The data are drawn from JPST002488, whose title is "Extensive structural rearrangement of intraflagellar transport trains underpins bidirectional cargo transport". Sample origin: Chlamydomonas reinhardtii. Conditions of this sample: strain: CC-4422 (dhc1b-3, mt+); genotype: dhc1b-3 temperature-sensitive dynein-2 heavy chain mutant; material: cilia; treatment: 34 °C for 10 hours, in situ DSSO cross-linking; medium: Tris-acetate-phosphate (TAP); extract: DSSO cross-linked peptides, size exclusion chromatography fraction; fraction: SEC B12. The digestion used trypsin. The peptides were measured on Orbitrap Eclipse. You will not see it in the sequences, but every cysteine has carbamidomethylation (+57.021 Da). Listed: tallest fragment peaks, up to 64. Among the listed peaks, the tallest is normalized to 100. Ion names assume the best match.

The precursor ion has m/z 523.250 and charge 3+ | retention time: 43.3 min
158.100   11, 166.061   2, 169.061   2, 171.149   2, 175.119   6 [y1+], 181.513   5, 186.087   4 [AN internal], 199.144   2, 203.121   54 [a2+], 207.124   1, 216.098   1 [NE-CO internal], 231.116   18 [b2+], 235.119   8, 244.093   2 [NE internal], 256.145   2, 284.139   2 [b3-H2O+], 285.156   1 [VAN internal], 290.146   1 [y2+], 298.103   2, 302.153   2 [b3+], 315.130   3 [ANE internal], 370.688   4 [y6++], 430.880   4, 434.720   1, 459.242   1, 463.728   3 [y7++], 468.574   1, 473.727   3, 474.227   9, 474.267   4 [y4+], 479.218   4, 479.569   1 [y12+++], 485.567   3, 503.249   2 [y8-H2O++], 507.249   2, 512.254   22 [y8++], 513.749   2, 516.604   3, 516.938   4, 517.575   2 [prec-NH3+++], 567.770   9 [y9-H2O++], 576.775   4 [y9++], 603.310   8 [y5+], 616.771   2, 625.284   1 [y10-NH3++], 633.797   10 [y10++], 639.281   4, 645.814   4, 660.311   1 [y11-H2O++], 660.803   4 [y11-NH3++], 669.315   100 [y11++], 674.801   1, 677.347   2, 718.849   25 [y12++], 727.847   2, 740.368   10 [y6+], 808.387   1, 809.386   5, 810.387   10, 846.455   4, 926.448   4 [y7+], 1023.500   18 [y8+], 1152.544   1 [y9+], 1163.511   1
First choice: MVANEPWHEALDR (prob. 99%)
Modified residues: none
Chemical formula: C68H102N20O21S
Monoisotopic mass: 1566.7249 Da
Matched intensity: 75%
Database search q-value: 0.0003
Organism: Chlamydomonas reinhardtii
Order taken from the database: A10-L11